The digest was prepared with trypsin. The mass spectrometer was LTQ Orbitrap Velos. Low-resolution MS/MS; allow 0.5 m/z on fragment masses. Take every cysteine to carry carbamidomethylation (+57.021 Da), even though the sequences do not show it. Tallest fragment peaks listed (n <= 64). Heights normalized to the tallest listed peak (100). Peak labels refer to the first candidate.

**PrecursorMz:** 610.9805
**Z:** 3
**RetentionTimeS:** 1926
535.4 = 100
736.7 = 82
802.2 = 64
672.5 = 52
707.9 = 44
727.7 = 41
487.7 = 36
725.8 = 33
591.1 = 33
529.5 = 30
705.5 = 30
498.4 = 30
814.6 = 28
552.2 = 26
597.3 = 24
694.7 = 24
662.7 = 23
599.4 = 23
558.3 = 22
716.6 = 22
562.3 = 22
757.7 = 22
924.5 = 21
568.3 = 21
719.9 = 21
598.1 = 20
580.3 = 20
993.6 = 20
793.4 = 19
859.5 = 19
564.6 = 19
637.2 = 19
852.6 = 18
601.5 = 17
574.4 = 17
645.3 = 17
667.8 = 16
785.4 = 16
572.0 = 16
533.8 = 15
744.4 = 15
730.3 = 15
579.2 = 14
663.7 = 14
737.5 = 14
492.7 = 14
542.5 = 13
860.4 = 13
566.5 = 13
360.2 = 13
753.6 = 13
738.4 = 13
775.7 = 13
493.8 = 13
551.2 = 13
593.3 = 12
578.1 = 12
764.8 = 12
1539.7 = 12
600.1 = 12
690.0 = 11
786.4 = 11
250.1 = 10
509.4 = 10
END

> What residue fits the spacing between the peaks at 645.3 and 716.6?
The peaks are 71.3 apart, matching alanine (A) with residue mass 71.0.

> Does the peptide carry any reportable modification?
Yes, modified as follows: acetylation on the N-terminus.

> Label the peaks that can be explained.
- b3, 360.2
- y8^2, 487.7
- y4-18, 498.4
- y13^3, 535.4
- y9-18^2, 542.5
- y9^2, 551.2
- b9^2, 558.3
- y14^3, 578.1
- y5, 645.3
- y6, 716.6
- b6, 730.3
- y12^2, 736.7
- y13^2, 802.2

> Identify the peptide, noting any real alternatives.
{"(+42.01)-GEMEQLKQEAEQLKK": "99%"}